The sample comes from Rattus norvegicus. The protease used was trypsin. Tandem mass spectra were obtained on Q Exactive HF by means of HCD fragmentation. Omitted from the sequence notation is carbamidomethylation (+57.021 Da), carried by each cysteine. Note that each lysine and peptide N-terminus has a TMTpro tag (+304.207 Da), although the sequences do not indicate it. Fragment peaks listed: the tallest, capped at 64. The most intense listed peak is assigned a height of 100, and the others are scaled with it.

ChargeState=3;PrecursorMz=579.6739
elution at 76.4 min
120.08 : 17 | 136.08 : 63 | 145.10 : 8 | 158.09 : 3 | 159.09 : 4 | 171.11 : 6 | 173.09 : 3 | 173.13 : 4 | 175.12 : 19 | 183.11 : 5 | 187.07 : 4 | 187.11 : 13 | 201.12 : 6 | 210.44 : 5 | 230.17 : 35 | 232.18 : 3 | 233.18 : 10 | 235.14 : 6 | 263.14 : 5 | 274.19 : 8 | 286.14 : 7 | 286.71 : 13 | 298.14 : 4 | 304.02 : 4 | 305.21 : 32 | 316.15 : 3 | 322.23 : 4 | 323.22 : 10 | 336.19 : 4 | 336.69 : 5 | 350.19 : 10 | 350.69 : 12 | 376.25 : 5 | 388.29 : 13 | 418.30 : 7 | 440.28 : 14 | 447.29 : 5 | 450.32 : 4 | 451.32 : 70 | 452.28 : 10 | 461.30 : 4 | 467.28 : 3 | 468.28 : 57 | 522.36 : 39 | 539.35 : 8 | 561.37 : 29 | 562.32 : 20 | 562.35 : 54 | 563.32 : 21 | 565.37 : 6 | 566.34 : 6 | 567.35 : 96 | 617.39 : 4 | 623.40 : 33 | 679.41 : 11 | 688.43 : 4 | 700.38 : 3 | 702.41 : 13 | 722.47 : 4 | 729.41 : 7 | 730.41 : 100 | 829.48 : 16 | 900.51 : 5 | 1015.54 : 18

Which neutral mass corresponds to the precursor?
1736.000 Da, the result of (m/z minus 1.00728) times 3.

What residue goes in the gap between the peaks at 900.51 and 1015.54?
The difference is 115.03, which corresponds to aspartate (D), residue mass 115.03.

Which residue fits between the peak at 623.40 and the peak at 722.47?
Subtraction gives 99.07, which matches the residue mass of valine (V) (99.07).

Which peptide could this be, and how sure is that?
YVYVADVTAK
Confidence: 0.99

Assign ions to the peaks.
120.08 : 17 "unknown" | 136.08 : 63 "imm(Y)" | 145.10 : 8 "internal TA-CO" | 158.09 : 3 "unknown" | 159.09 : 4 "unknown" | 171.11 : 6 "internal VA" | 173.09 : 3 "internal TA" | 173.13 : 4 "internal VT-CO" | 175.12 : 19 "unknown" | 183.11 : 5 "internal VT-H2O" | 187.07 : 4 "internal AD" | 187.11 : 13 "unknown" | 201.12 : 6 "internal VT" | 210.44 : 5 "unknown" | 230.17 : 35 "unknown" | 232.18 : 3 "unknown" | 233.18 : 10 "unknown" | 235.14 : 6 "internal VY-CO" | 263.14 : 5 "internal VY" | 274.19 : 8 "unknown" | 286.14 : 7 "internal VAD" | 286.71 : 13 "unknown" | 298.14 : 4 "internal DVT-H2O" | 304.02 : 4 "unknown" | 305.21 : 32 "tag ion" | 316.15 : 3 "internal DVT" | 322.23 : 4 "unknown" | 323.22 : 10 "unknown" | 336.19 : 4 "unknown" | 336.69 : 5 "unknown" | 350.19 : 10 "unknown" | 350.69 : 12 "unknown" | 376.25 : 5 "unknown" | 388.29 : 13 "unknown" | 418.30 : 7 "unknown" | 440.28 : 14 "a1" | 447.29 : 5 "unknown" | 450.32 : 4 "unknown" | 451.32 : 70 "y1" | 452.28 : 10 "unknown" | 461.30 : 4 "unknown" | 467.28 : 3 "unknown" | 468.28 : 57 "b1" | 522.36 : 39 "y2" | 539.35 : 8 "a2" | 561.37 : 29 "unknown" | 562.32 : 20 "unknown" | 562.35 : 54 "unknown" | 563.32 : 21 "unknown" | 565.37 : 6 "unknown" | 566.34 : 6 "unknown" | 567.35 : 96 "b2" | 617.39 : 4 "unknown" | 623.40 : 33 "y3" | 679.41 : 11 "unknown" | 688.43 : 4 "unknown" | 700.38 : 3 "unknown" | 702.41 : 13 "a3" | 722.47 : 4 "y4" | 729.41 : 7 "unknown" | 730.41 : 100 "b3" | 829.48 : 16 "b4" | 900.51 : 5 "b5" | 1015.54 : 18 "b6"

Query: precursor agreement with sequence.
Since the calculated m/z is 579.6741, the error works out to -0.4 ppm.

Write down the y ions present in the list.
y1, y2, y3 and y4.

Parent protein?
Serum paraoxonase/lactonase 3 (Pon3, Q68FP2), residues 233 to 242.

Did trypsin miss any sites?
The peptide contains none.